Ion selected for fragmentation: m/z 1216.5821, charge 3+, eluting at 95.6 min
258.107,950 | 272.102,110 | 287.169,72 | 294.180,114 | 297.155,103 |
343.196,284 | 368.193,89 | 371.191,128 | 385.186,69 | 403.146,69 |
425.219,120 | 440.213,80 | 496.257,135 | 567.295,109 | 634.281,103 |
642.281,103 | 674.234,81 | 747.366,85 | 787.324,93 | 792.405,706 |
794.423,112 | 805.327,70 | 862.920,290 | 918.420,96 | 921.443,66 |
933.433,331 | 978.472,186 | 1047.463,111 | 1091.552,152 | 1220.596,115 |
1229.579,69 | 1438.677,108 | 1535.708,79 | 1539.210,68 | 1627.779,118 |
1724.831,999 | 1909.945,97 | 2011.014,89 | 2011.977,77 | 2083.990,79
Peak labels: b3 258.11; int(TGK) 287.17; y2 294.18; int(PQA) 297.16; a4 343.20; int(PQAA) 368.19; b4 371.19; y3 425.22; y4 496.26; y5 567.30; int(PPFYE) 634.28; int(PPFYEL) 747.37; y7 792.41; y15++ 862.92; y8 921.44; y9 978.47; y10 1091.55; y11 1220.60; y14 1627.78; y15 1724.83; y17 1909.95
Best hit: AADIWSLGC[+45.9877]TIIEM[+15.9949]ATGKPPFYELGEPQAAMFK
How sure: 0.85
Species: Canis lupus; Measured neutral mass: 3646.724 Da

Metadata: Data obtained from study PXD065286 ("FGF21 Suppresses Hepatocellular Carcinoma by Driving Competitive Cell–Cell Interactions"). The material is from Canis lupus familiaris. The sample: strain: MDCK; material: cells; genotype: FLAG-tagged ASK1 stable expression with tetracycline-inducible Scrib shRNA; extract: biotin switch, anti-FLAG immunoprecipitation of ASK1, trypsin digest. Enzyme used for proteolysis: trypsin. Acquired on Q Exactive.